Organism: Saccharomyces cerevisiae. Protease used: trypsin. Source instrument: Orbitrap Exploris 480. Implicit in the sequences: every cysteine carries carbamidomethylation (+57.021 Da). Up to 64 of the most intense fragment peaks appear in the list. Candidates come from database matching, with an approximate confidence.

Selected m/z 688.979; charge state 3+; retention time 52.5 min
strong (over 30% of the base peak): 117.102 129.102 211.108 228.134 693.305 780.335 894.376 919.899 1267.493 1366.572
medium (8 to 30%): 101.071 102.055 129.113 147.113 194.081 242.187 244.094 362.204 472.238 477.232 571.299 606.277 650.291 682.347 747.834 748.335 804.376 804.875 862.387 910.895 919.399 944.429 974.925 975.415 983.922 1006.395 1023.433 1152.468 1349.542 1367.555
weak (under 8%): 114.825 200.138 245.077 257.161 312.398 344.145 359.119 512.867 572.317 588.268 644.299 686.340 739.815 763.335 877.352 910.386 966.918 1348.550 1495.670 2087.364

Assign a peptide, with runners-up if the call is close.
1. VQDDLKVDEENSSEDSQK [99%]

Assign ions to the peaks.
129.102  y1-H2O
228.134  b2
919.899  y16 2+ M+1
693.305  y6
1267.493  y11
1366.572  y12
780.335  y7
211.108  b2-NH3
894.376  y8
919.399  y16 2+
362.204  y3
147.113  y1
477.232  y4
606.277  y5
974.925  y17-NH3 2+
804.875  y14 2+ M+1
1152.468  y10
748.335  y13 2+ M+1
910.895  y16-NH3 2+
102.055  E immonium
1349.542  y12-NH3
747.834  y13 2+
804.376  y14 2+
1023.433  y9
682.347  b6-NH3
244.094  int(QD)
472.238  int(DDLK)
101.071  Q immonium
1006.395  y9-NH3
242.187  int(LK)
588.268  y5-H2O
257.161  y2-H2O
344.145  int(DDL)
359.119  int(QDD)
910.386  y16-H2O 2+
245.077  int(DE)
1348.550  y12-H2O
877.352  y8-NH3
200.138  a2

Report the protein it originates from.
Mitochondrial import inner membrane translocase subunit TIM54 (TIM54, P47045), residues 311 to 328.